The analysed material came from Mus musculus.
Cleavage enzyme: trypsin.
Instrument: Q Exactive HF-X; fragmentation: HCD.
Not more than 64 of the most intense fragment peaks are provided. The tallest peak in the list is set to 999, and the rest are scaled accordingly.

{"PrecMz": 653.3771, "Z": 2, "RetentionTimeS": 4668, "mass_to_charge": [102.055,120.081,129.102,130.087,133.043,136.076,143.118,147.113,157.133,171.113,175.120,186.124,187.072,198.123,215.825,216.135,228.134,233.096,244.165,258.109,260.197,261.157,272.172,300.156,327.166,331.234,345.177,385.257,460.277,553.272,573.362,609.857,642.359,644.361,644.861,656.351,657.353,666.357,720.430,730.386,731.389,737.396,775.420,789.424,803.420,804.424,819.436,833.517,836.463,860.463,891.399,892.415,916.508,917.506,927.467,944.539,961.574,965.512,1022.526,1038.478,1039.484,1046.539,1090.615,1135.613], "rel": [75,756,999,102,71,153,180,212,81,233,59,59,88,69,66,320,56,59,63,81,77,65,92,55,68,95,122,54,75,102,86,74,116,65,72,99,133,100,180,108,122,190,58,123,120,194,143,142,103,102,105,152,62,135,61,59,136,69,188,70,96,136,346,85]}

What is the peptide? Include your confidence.
#1 SKEQLFLEALK (99%)

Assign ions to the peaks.
102.06 = imm E | 120.08 = imm F | 129.10 = y1-H2O | 130.09 = y1-NH3 | 147.11 = y1 | 198.12 = b2-H2O | 216.14 = b2 | 260.20 = y2 | 327.17 = b3-H2O | 331.23 = y3 | 345.18 = b3 | 460.28 = y4 | 573.36 = y5 | 609.86 = y10^2+ | 644.86 = p-NH3^2+ | 720.43 = y6 | 833.52 = y7 | 944.54 = y8-NH3 | 961.57 = y8 | 1090.62 = y9
Looks chimeric with: AVLGEVALYSGAR (2+), giving 171.11 = b2 | 175.12 = y1 | 553.27 = y5 | 666.36 = y6 | 737.40 = y7 | 836.46 = y8 | 916.51 = b9 | 965.51 = y9 | 1022.53 = y10 | 1135.61 = y11